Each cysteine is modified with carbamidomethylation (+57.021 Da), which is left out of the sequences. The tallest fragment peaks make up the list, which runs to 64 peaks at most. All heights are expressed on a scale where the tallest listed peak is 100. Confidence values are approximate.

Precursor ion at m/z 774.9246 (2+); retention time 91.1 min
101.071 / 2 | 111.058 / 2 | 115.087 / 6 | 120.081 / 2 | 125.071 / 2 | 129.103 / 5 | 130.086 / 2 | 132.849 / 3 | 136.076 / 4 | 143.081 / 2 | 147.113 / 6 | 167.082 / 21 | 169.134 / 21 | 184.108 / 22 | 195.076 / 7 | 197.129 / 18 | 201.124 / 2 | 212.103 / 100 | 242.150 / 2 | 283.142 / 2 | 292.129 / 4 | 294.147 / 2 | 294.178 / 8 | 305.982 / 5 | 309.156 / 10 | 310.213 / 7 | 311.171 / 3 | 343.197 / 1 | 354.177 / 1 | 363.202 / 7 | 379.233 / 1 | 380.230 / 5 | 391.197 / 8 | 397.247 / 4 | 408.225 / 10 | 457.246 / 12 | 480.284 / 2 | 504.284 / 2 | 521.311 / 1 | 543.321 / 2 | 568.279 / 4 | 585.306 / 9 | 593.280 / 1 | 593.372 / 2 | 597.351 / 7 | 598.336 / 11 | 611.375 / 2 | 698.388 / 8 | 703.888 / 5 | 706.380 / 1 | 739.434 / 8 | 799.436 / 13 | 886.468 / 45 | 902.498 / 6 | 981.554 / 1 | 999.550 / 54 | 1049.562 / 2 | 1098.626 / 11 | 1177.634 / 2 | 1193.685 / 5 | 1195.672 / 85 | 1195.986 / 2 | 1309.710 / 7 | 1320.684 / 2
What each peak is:
147.113: y1 +K
294.178: y2 +F
457.246: y3 +Y
585.306: y4 +Q
698.388: y5 +L
799.436: y6 +T
886.468: y7 +S
999.550: y8 +L
1098.626: y9 +V
1195.672: y10 +P
598.336: y10(2+)
1309.710: y11 +N
703.888: y12(2+) +P
143.081: b2 +AA
354.177: b4 +PN
129.103: y1-18
130.086: y1-17
568.279: y4-17
125.071: b2-18
115.087: a2
169.134: internal-PV-28
184.108: internal-PN-28
197.129: internal-PV
201.124: internal-LS
212.103: internal-PN
242.150: internal-LQ
283.142: internal-APN
292.129: internal-QY
309.156: internal-PNP
310.213: internal-PVL
311.171: internal-NPV
343.197: internal-TLQ
397.247: internal-PVLS
408.225: internal-PNPV
521.311: internal-PNPVL
611.375: internal-PVLSTL
101.071: immonium Q
120.081: immonium F
136.076: immonium Y
Peptide: AAPNPVLSTLQYFK
Probability correct: 99%
Lower-ranked matches: -
Error: -0.1 ppm; Explained intensity: 83%; Bond coverage: 12 of 13; Species: Clostridioides difficile; Observed mass: 1547.835 Da

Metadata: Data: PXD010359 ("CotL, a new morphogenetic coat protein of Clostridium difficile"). Sample species: Clostridioides difficile 630. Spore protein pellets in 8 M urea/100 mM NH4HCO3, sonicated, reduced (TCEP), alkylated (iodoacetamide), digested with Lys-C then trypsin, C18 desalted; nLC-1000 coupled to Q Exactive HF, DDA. Sample details: strain: 630; material: spores; extract: total spore proteins, urea 8 M. Proteolysis was carried out with trypsin. The spectra come from Q Exactive HF, and fragmentation was by HCD.